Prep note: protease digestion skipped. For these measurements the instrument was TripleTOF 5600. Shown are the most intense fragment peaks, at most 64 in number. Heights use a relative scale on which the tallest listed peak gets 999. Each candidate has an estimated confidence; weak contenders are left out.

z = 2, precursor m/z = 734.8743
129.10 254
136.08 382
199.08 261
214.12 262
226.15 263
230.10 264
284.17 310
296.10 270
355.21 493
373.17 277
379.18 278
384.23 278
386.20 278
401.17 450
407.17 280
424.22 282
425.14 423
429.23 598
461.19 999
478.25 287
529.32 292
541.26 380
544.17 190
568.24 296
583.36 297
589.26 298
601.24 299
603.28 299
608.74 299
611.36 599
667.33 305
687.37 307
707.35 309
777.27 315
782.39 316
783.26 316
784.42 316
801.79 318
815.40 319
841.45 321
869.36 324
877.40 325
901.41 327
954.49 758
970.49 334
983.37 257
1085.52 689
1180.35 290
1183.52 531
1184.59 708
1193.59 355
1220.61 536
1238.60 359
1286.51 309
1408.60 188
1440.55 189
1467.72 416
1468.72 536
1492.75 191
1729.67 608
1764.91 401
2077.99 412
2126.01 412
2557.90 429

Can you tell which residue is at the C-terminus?
Aspartate, i.e. D.

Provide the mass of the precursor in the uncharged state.
Evaluating 2 × (m/z − 1.00728) gives 1467.734 Da.

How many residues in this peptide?
Peptide length = 16 residues.

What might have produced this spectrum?
  GGAVVDEGPTGVKAPD: almost certain

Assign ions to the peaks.
- 1184.59: y(12)
- 1085.52: y(11)
- 1220.61: b(14)-H2O
- 1238.60: b(14)
- 970.49: y(10)
- 841.45: y(9)
- 784.42: y(8)
- 782.39: b(9)
- 687.37: y(7)
- 667.33: b(8)-H2O
- 529.32: y(5)
- 384.23: b(5)

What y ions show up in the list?
y5, y7, y8, y9, y10, y11 and y12.